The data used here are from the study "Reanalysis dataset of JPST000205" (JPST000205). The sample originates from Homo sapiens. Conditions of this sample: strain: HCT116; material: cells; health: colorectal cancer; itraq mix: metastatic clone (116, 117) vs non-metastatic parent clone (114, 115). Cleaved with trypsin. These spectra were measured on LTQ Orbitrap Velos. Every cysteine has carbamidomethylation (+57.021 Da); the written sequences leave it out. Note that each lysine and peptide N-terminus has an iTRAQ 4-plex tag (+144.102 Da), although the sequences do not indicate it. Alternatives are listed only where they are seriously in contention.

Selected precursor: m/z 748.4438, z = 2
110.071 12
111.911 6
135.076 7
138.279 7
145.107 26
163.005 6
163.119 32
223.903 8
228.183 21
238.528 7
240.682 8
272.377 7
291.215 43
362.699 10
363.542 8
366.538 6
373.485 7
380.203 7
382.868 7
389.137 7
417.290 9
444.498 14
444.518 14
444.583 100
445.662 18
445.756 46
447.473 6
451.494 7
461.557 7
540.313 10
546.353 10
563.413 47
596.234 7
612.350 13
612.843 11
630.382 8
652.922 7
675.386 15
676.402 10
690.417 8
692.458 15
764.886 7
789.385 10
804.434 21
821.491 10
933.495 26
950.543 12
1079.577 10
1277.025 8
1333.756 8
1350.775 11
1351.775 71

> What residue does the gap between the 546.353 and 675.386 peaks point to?
The gap comes to 129.033. The residue that fits is glutamate (E), residue mass 129.043.

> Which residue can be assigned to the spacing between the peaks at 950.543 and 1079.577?
The step is 129.034; glutamate (E) has residue mass 129.043 and matches it.

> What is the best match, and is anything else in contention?
  KEEEEKK, probability 0.99

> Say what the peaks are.
145.107  cleaved tag
291.215  y1
540.313  y6++
546.353  b2
563.413  y2
675.386  b3
692.458  y3
804.434  b4
821.491  y4
933.495  b5
950.543  y5
1079.577  y6